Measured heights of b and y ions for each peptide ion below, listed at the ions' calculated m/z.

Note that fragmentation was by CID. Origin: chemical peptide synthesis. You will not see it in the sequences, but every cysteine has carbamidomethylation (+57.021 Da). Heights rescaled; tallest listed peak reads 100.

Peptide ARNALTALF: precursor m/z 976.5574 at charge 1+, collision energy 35
279.170	2	y2
342.188	7	b3
350.207	1	y3
413.226	7	b4
451.255	2	y4
526.310	11	b5
564.339	4	y5
627.357	10	b6
635.376	9	y6
698.394	33	b7
749.419	3	y7
811.478	100	b8
905.520	4	y8

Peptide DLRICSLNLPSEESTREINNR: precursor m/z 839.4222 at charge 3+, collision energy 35
289.162	1	y2
323.169	1	y5^2+
373.187	1	b6^2+
385.219	1	b3
401.220	1	y6^2+
403.205	1	y3
429.729	1	b7^2+
486.750	1	b8^2+
495.260	2	y8^2+
498.303	1	b4
516.289	2	y4
543.292	1	b9^2+
559.781	3	y9^2+
624.302	1	y10^2+
635.335	1	b11^2+
645.331	1	y5
658.334	1	b5
667.818	1	y11^2+
699.856	1	b12^2+
716.345	2	y12^2+
745.366	1	b6
772.887	1	y13^2+
801.433	100	y6
807.893	1	b14^2+
829.908	1	y14^2+
858.417	1	b15^2+
858.450	1	b7
886.450	1	y15^2+
902.480	1	y7
929.966	2	y16^2+
936.468	1	b16^2+
972.493	3	b8
989.512	1	y8
1000.989	19	b17^2+
1009.982	4	y17^2+
1057.531	4	b18^2+
1066.524	5	y18^2+
1085.577	2	b9
1114.552	2	b19^2+
1118.555	1	y9
1144.574	1	y19^2+
1171.574	2	b20^2+
1182.630	1	b10
1247.597	1	y10
1269.662	1	b11
1334.630	1	y11
1398.705	1	b12
1431.682	1	y12
1527.747	1	b13
1614.779	1	b14
1658.809	1	y14
1715.827	1	b15

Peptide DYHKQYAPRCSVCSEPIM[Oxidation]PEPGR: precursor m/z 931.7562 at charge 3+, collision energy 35
279.098	1	b2
329.193	18	y3
408.208	1	y7^2+
416.156	20	b3
418.190	1	b6^2+
456.734	5	y8^2+
458.236	1	y4
502.235	1	b8^2+
521.255	1	y9^2+
544.251	16	b4
555.289	20	y5
564.771	1	y10^2+
580.286	2	b9^2+
644.787	1	y11^2+
660.301	2	b10^2+
672.310	14	b5
694.321	3	y12^2+
702.324	7	y6
703.817	3	b11^2+
737.837	1	y13^2+
753.351	12	b12^2+
815.408	4	y7
817.852	16	y14^2+
833.367	10	b13^2+
835.373	15	b6
906.410	28	b7
912.461	84	y8
941.404	28	b15^2+
944.429	36	y16^2+
979.948	45	y17^2+
989.930	3	b16^2+
1003.463	1	b8
1041.503	5	y9
1046.472	11	b17^2+
1061.479	74	y18^2+
1119.990	21	b18^2+
1125.509	100	y19^2+
1128.535	8	y10
1159.564	3	b9
1168.516	1	b19^2+
1189.556	70	y20^2+
1233.038	25	b20^2+
1258.086	2	y21^2+
1281.564	1	b21^2+
1288.566	7	y11
1310.075	1	b22^2+
1319.595	2	b10
1339.617	2	y22^2+
1387.634	1	y12
1406.627	1	b11
1474.667	1	y13
1505.695	2	b12
1634.697	1	y14
1665.726	1	b13
1752.758	1	b14
1790.798	1	y15
1881.801	3	b15
1887.851	1	y16

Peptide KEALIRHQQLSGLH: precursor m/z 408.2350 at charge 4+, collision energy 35
156.077	54	y1
163.595	1	y3^2+
207.111	4	y4^2+
258.145	1	b2
263.653	5	y5^2+
269.161	6	y2
278.179	1	b5^2+
283.508	5	b7^3+
307.163	1	y8^3+
326.182	52	y3
326.194	52	b8^3+
329.182	1	b3
356.229	2	b6^2+
368.881	85	b9^3+
391.711	100	y7^2+
396.891	28	y10^3+
413.214	72	y4
424.759	87	b7^2+
434.586	2	y11^3+
435.586	6	b11^3+
442.266	1	b4
454.593	11	b12^3+
458.265	27	y12^3+
460.241	2	y8^2+
488.788	28	b8^2+
501.279	94	y13^3+
526.298	64	y5
538.291	8	y9^2+
552.817	36	b9^2+
555.350	1	b5
594.833	5	y10^2+
609.359	6	b10^2+
651.375	5	y11^2+
654.357	2	y6
681.386	42	b12^2+
686.894	1	y12^2+
711.451	1	b6
782.416	1	y7
848.510	1	b7
976.569	1	b8

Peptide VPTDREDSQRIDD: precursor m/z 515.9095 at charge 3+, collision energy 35
197.128	4	b2
249.072	1	y2
285.156	1	b5^2+
298.176	1	b3
323.661	1	y5^2+
349.677	1	b6^2+
362.156	1	y3
367.177	1	y6^2+
407.190	4	b7^2+
413.203	1	b4
450.707	2	b8^2+
518.257	1	y4
567.263	3	y9^2+
569.304	1	b5
592.786	1	b10^2+
624.776	4	y10^2+
646.315	1	y5
649.328	3	b11^2+
675.300	47	y11^2+
698.347	1	b6
706.842	4	b12^2+
723.826	100	y12^2+
733.348	4	y6
813.374	1	b7
848.374	1	y7
900.406	1	b8
977.417	1	y8
1133.518	1	y9

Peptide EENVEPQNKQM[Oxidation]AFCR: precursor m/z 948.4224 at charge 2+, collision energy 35
335.150	3	y2
373.135	5	b3
472.204	3	b4
482.218	2	y3
535.747	1	y8^2+
553.255	6	y4
598.781	4	b10^2+
599.776	3	y9^2+
601.246	10	b5
648.303	44	y10^2+
672.298	2	b11^2+
698.299	1	b6
700.291	12	y5
712.824	6	y11^2+
762.358	8	y12^2+
781.351	2	b13^2+
819.380	32	y13^2+
828.349	13	y6
861.367	5	b14^2+
956.444	3	y7
1068.496	1	b9
1070.487	10	y8
1196.554	4	b10
1198.546	2	y9
1295.598	100	y10
1343.590	4	b11
1414.627	3	b12
1424.641	9	y11
1523.709	1	y12
1561.695	2	b13
1637.752	1	y13
1721.726	1	b14

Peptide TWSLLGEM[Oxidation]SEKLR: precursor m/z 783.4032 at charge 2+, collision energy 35
288.134	21	b2
288.203	21	y2
375.166	8	b3
390.208	3	y6^2+
416.298	14	y3
454.729	3	y7^2+
483.240	8	y8^2+
488.250	17	b4
539.782	11	y9^2+
545.341	7	y4
596.324	10	y10^2+
601.334	12	b5
632.373	16	y5
639.805	56	b11^2+
639.840	56	y11^2+
658.356	42	b6
696.347	9	b12^2+
732.879	12	y12^2+
787.398	1	b7
908.451	17	y7
934.434	3	b8
965.472	100	y8
1078.556	41	y9
1150.509	2	b10
1191.640	13	y10
1278.604	26	b11
1278.672	26	y11
1391.688	14	b12

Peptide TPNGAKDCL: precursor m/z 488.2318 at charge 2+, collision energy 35
199.108	16	b2
268.131	1	y4^2+
285.156	1	b6^2+
292.133	5	y2
313.151	1	b3
332.160	1	y6^2+
342.669	3	b7^2+
370.172	5	b4
389.182	17	y7^2+
407.159	4	y3
422.685	27	b8^2+
437.708	100	y8^2+
441.209	8	b5
535.254	13	y4
569.304	4	b6
606.292	11	y5
663.313	30	y6
684.331	7	b7
777.356	39	y7
844.362	8	b8
874.409	2	y8

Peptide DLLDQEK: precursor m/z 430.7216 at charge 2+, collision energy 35
147.113	1	y1
229.118	43	b2
260.124	1	y4^2+
276.155	1	y2
316.666	2	y5^2+
342.202	12	b3
373.208	2	y6^2+
404.214	4	y3
457.229	2	b4
519.241	39	y4
585.288	1	b5
632.325	100	y5
714.330	2	b6
745.409	1	y6

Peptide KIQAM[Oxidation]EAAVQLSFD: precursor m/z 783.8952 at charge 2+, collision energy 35
242.186	3	b2
281.113	12	y2
368.145	11	y3
370.245	4	b3
430.221	2	b8^2+
441.282	8	b4
479.755	6	b9^2+
481.229	19	y4
543.784	12	b10^2+
588.317	12	b5
600.326	29	b11^2+
609.288	71	y5
643.842	32	b12^2+
708.356	94	y6
717.360	65	b6
717.376	65	b13^2+
788.397	3	b7
850.430	6	y8
859.434	33	b8
958.503	100	b9
979.473	6	y9
1086.561	42	b10
1126.509	3	y10
1197.546	4	y11
1199.645	51	b11
1286.677	18	b12
1325.604	4	y12
1438.688	2	y13

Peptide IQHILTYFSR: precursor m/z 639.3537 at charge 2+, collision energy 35
242.150	4	b2
262.151	1	y2
303.192	1	b5^2+
337.169	1	y5^2+
353.716	1	b6^2+
379.209	17	b3
409.219	4	y3
435.248	1	b7^2+
450.253	1	y7^2+
492.293	14	b4
518.782	100	y8^2+
552.298	1	b9^2+
572.283	8	y4
582.812	4	y9^2+
605.377	9	b5
673.330	19	y5
706.425	4	b6
786.414	52	y6
869.488	2	b7
899.499	27	y7
1016.556	2	b8
1036.557	34	y8
1103.588	1	b9
1164.616	1	y9

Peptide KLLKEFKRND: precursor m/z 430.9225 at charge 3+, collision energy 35
134.045	2	y1
178.139	1	b3^2+
242.186	3	b2
248.088	1	y2
266.646	1	y4^2+
306.708	1	b5^2+
340.180	86	y5^2+
355.270	2	b3
380.242	1	b6^2+
404.189	10	y3
404.701	10	y6^2+
444.289	1	b7^2+
468.749	8	y7^2+
483.365	2	b4
525.291	58	y8^2+
532.284	4	y4
579.361	1	b9^2+
581.833	100	y9^2+
612.408	7	b5
679.352	4	y5
759.476	1	b6
808.395	3	y6
887.571	1	b7
936.490	1	y7